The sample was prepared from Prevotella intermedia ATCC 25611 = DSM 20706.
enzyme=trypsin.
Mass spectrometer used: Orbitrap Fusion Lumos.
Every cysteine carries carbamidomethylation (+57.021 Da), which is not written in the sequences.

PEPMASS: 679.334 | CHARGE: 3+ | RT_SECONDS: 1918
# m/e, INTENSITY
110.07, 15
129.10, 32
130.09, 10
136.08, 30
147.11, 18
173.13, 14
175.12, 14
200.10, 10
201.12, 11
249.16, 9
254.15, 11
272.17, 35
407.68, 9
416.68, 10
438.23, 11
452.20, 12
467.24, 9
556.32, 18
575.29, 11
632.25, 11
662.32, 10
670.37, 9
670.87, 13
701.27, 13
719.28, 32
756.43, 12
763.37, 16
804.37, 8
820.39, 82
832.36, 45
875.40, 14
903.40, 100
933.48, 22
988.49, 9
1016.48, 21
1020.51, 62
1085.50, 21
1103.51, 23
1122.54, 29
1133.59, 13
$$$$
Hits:
1. [Acetyl]-RTGCDSLAISIGTSHGAYK (0.75)
Fragment assignments: y1 (147.11) | y4 (438.23) | y5 (575.29) | y6 (662.32) | y7 (763.37) | y8 (820.39) | y9 (933.48) | y9++ (467.24) | y10 (1020.51) | y11 (1133.59) | b5 (632.25) | b6 (719.28) | b7 (832.36) | b7++ (416.68) | b8 (903.40) | b8++ (452.20) | b9 (1016.48) | b10 (1103.51) | y1-H2O (129.10) | y1-NH3 (130.09) | b6-H2O (701.27) | b7-H2O++ (407.68) | b10-H2O (1085.50) | a2 (272.17) | a7 (804.37) | a8 (875.40) | a9 (988.49) | internal SL-CO (173.13) | internal SL (201.12) | imm H (110.07) | imm Y (136.08)